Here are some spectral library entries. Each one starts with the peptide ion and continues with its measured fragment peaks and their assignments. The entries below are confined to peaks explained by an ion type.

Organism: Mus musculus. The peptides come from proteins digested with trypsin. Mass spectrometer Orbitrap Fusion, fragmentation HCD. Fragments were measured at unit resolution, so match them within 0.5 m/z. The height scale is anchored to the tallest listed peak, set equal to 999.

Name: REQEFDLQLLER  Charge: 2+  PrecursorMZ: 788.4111
771.50(999) (y6) | 805.37(905) (b6) | 175.17(720) (y1) | 806.38(445) (b6 iso1) | 1033.59(361) (y8) | 1046.46(218) (b8) | 1402.73(211) (y11-NH3) | 1034.63(205) (y8 iso1) | 1401.67(202) (b11) | 543.27(185) (b4)
1047.52(176) (b8 iso1) | 1159.62(173) (b9) | 129.10(155) (a1) | 1160.60(151) (b9 iso1) | 918.42(136) (b7) | 157.11(130) (y1-H2O) | 269.10(110) (b2-NH3) | 690.42(106) (b5) | 515.18(97) (a4) | 400.25(97) (y3-NH3)
1162.60(96) (y9) | 919.46(88) (b7 iso1) | 1419.62(86) (y11) | 530.33(82) (y4) | 886.43(77) (y7) | 1290.65(73) (y10) | 526.27(72) (b4-NH3) | 1131.54(70) (a9)
Confidence: very high, 99%

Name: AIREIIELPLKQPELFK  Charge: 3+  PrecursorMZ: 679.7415
825.57(999) (b7) | 938.62(833) (b8) | 550.55(702) (y9++) | 826.53(506) (b7 iso1) | 607.22(443) (y10++) | 939.61(439) (b8 iso1) | 1099.66(427) (y9) | 129.11(422) (y1-H2O) | 633.40(420) (y5) | 1100.70(288) (y9 iso1)
744.40(272) (y6-NH3) | 696.50(264) (b6) | 889.55(260) (y7) | 147.11(258) (y1) | 808.45(255) (b7-NH3) | 120.23(208) (imm(F)) | 1148.72(205) (b10) | 294.19(197) (y2) | 761.44(183) (y6) | 583.36(171) (b5)
1002.62(166) (y8) | 1149.71(144) (b10 iso1) | 413.40(135) (b7++) | 407.27(119) (y3) | 470.09(117) (b8++) | 1003.63(88) (y8 iso1) | 341.25(76) (b3)
Confidence: very high, 99%

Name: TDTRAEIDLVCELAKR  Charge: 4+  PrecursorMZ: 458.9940
719.40(999) (y6) | 175.13(486) (y1) | 720.40(481) (y6 iso1) | 409.96(357) (y7++) | 217.15(320) (b2) | 360.34(313) (y6++) | 818.45(288) (y7) | 487.35(273) (y4) | 374.31(264) (y3) | 616.35(260) (y5)
523.98(259) (y9++) | 578.23(224) (y15+++) | 674.39(216) (b6) | 244.16(195) (y4++) | 914.51(175) (y8-NH3) | 902.44(160) (b8) | 819.44(147) (y7 iso1) | 915.46(95) (y8-NH3 iso1) | 903.40(60) (b8 iso1) | 1015.56(50) (b9)
931.53(39) (y8) | 1046.55(28) (y9) | 1016.55(21) (b9 iso1)
Confidence: very high, 99%

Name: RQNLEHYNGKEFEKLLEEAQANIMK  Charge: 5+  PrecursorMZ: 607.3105
576.38(999) (y5) | 777.21(793) (b19+++) | 704.49(737) (y6) | 389.86(569) (b6++) | 753.50(519) (b18+++) | 641.38(508) (b5) | 278.21(503) (y2) | 129.14(491) (a1 or y1-H2O) | 577.37(414) (y5 iso1) | 147.16(377) (y1)
775.43(367) (y7) | 823.58(349) (b13++) | 887.56(283) (b14++ or y8-NH3) | 399.22(278) (b3) | 820.10(254) (b20+++) | 391.18(233) (y3) | 200.18(223) (b3++) | 471.42(212) (b7++) | 136.09(188) (imm(Y)) | 904.49(161) (y8)
484.32(128) (a4) | 382.31(111) (b3-NH3) | 1033.49(107) (y9) | 1034.59(87) (y9 iso1) | 1016.59(71) (y9-NH3) | 1146.56(42) (y10)
Confidence: very high, 99%